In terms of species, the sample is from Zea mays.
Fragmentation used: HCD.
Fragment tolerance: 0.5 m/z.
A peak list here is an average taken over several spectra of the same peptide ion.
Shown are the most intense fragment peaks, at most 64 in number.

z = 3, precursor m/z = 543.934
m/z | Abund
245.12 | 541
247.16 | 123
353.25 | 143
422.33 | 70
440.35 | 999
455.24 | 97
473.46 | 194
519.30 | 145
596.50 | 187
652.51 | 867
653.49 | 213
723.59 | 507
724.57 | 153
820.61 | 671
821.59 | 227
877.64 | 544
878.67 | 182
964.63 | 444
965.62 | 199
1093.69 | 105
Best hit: EEYDESGPAIVHRK
Posterior probability: 99%
Monoisotopic mass: 1628.7794 Da | Explained intensity: 80% | Order not fixed by the main ion series: E1-D4, I10-V11, H12-K14
Assignments: 440.35 = y3, 519.30 = b4-H2O, 652.51 = y5, 653.49 = y5 M+1, 723.59 = y6, 724.57 = y6 M+1, 820.61 = y7, 821.59 = y7 M+1, 877.64 = y8, 878.67 = y8 M+1, 964.63 = y9, 965.62 = y9 M+1, 1093.69 = y10